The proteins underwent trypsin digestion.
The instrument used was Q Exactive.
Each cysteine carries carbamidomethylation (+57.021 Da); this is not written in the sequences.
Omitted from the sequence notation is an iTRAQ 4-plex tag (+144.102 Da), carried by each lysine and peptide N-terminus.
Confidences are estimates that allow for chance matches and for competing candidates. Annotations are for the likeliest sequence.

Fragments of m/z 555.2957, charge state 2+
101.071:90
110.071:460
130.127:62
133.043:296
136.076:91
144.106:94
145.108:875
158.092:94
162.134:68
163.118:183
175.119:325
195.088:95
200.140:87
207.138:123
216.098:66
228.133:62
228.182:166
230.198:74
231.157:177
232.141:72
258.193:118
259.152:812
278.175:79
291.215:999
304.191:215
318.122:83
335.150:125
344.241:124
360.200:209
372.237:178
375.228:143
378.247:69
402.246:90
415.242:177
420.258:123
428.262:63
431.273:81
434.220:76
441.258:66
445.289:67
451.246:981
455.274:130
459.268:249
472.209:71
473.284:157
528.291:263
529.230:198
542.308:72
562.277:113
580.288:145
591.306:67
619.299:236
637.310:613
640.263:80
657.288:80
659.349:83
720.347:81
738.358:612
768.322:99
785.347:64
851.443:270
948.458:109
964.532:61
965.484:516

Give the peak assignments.
291.22 -> y1 +K, 451.25 -> y2 +C, 580.29 -> y3 +E, 637.31 -> y4 +G, 738.36 -> y5 +T, 851.44 -> y6 +L, 259.15 -> b1 +N, 372.24 -> b2 +L, 473.28 -> b3 +T, 659.35 -> b5 +GE, 434.22 -> y2-NH3, 562.28 -> y3-H2O, 619.30 -> y4-H2O, 720.35 -> y5-H2O, 455.27 -> b3-H2O, 231.16 -> a1, 344.24 -> a2, 445.29 -> a3, 133.04 -> C(cam) immonium, 145.11 -> cleaved tag

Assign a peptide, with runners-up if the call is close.
* NLTGECK: 99%

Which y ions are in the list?
y1, y2, y3, y4, y5 and y6.

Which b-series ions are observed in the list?
b1, b2, b3 and b5.

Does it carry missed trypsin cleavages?
None present.